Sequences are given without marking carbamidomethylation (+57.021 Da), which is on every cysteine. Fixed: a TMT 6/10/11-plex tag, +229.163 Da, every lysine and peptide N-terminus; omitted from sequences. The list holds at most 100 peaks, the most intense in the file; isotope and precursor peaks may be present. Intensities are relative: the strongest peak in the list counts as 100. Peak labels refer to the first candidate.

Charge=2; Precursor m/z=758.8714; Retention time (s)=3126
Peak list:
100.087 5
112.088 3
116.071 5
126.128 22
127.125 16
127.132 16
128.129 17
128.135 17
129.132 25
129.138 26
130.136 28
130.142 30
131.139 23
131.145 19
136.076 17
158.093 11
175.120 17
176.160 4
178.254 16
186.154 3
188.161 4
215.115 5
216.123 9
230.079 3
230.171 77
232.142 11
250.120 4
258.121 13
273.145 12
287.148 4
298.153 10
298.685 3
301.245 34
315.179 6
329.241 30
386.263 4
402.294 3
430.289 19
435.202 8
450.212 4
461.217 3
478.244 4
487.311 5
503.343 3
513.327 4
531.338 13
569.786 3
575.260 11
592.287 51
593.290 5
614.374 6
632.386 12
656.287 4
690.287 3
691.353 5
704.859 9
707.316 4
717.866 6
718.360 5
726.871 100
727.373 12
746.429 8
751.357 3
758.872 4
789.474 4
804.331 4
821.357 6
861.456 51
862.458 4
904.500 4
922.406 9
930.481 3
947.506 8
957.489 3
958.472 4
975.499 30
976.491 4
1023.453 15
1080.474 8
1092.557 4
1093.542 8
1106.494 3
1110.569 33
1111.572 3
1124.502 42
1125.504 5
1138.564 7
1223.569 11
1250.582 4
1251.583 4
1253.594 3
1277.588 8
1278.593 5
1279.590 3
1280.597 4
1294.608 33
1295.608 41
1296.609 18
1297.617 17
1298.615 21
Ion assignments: 175.120: y(1) | 232.142: y(2) | 656.287: y(5) | 329.241: b(1) | 430.289: b(2) | 531.338: b(3) | 632.386: b(4) | 746.429: b(5) | 861.456: b(6) | 975.499: b(7) | 1138.564: b(8) | 158.093: y(1)-17 | 215.115: y(2)-17 | 315.179: y(3)-64 | 478.244: y(4)-64 | 592.287: y(5)-64 | 707.316: y(6)-64 | 821.357: y(7)-64 | 922.406: y(8)-64 | 1023.453: y(9)-64 | 1124.502: y(10)-64 | 513.327: b(3)-18 | 614.374: b(4)-18 | 957.489: b(7)-18 | 958.472: b(7)-17 | 301.245: a(1) | 402.294: a(2) | 503.343: a(3) | 947.506: a(7) | 1110.569: a(8) | 726.871: parent-64^2+ | 758.872: parent^2+ | 112.088: R-17 immonium | 136.076: Y immonium | 230.171: whole tag | 126.128: reporter | 127.125: reporter | 127.132: reporter | 128.129: reporter | 128.135: reporter | 129.132: reporter | 129.138: reporter | 130.136: reporter | 130.142: reporter | 131.139: reporter | 131.145: reporter | 593.290: y(5)-64 M+1 | 727.373: parent-64^2+ M+1 | 862.458: b(6) M+1 | 1111.572: a(8) M+1 | 1125.504: y(10)-64 M+1
Likeliest peptide: VTTTNDNYM[+15.9949]GR
How sure: confident
PTMs: oxidation on M9 | Mass error: +6.1 ppm | Intensity explained: 71% | Backbone bonds with an ion: 10 of 10 | Protein match: UDP-3-O-(3-hydroxymyristoyl)-like protein (Dhaf_4502, B8FWK5) | Residues: 239-249 | Protein's organism: Desulfitobacterium hafniense | Measured neutral mass: 1515.728 Da | Termini: one end was not made by the enzyme

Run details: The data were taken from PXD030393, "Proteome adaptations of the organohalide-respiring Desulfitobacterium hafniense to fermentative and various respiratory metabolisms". Sample from Desulfitobacterium hafniense DCB-2. The sample: strain: DCB-2; material: cells; extract: OFF-Gel peptide fraction; fraction: 07. Protein digestion was performed with trypsin. The spectra come from Orbitrap Fusion Lumos, and fragmentation was by HCD.